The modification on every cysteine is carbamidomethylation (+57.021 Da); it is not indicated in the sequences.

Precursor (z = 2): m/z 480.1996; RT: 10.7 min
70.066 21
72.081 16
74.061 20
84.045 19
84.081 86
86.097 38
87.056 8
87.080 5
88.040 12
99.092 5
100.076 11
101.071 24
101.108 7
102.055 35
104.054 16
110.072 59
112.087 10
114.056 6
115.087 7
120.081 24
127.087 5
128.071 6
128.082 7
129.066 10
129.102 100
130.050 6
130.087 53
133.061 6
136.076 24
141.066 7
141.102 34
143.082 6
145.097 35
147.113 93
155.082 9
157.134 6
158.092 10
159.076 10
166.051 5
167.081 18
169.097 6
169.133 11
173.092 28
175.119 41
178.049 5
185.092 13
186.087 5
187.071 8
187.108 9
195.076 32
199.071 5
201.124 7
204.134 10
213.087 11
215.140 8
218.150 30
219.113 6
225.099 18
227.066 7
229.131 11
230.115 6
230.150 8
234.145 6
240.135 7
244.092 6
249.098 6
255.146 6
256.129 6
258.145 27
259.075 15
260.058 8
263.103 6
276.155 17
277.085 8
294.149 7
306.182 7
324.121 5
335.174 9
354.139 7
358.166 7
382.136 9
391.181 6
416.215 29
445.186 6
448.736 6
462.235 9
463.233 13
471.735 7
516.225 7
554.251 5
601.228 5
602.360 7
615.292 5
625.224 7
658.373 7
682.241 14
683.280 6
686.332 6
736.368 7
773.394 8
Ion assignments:
147.113: y1 +K
335.174: y3 +GM
358.166: y6(2+) +HQD
130.050: b1 +[+42.0106]-S
382.136: b3 +DH
625.224: b5 +QD
682.241: b6 +G
129.102: y1-H2O
130.087: y1-NH3
227.066: b2-H2O
102.055: a1
354.139: a3
84.045: imm. Q-NH3
84.081: imm. K-NH3
88.040: imm. D
101.071: imm. Q
101.108: imm. K
104.054: imm. M
110.072: imm. H
Sequence: [+42.0106]-SDHQDGMK
Confidence: 99%
Modified residues: acetylation on the N-terminus
Elemental formula: C37H58N12O16S
Monoisotopic mass: 958.3814 Da
Mass error: +3.3 ppm
Protein match: Splicing factor U2AF 65 kDa subunit (uaf-1, P90978)
Species: Caenorhabditis elegans
Residues the ladder does not order: Q4-D5

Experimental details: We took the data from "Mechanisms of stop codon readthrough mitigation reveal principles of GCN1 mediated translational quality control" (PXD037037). Species in the dataset: Caenorhabditis elegans and Homo sapiens. Proteolysis was carried out with trypsin. Note that the data were acquired on Q Exactive HF with HCD fragmentation.